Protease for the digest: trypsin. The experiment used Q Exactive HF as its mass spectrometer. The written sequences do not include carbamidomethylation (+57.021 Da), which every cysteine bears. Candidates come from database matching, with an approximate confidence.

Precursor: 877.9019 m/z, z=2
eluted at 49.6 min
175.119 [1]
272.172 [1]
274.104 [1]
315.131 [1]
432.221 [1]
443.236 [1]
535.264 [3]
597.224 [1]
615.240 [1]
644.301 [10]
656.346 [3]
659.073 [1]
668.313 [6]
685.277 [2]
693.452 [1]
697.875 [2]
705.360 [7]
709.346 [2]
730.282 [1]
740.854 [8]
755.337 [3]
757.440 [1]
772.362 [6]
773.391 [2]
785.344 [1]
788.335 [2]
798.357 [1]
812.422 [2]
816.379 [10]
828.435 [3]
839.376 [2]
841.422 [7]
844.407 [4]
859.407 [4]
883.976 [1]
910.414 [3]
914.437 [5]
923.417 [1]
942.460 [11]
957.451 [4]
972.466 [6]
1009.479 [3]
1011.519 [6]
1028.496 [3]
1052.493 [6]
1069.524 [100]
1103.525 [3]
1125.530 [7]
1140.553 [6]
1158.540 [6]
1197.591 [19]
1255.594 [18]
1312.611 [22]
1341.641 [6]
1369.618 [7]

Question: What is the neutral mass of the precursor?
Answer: A neutral mass of 1753.789 Da follows from (m/z − 1.00728) × 2.

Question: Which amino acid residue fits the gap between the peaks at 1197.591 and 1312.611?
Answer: A gap of 115.020 fits aspartate (D), residue mass 115.027.

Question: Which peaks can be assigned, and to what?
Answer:
1069.52  y12+
1312.61  y15+
1197.59  y14+
816.38  y9+
1369.62  y16+
1140.55  y13+
1052.49  y12-NH3+
972.47  y11+
656.35  y8+
535.26  y12++
315.13  b4+
272.17  y2+
597.22  b8-H2O+
798.36  y19-NH3++
175.12  y1+
615.24  b8+

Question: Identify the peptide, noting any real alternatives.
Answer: AAGDAGDGAPGVCGGGGVGPR [very high, 99%]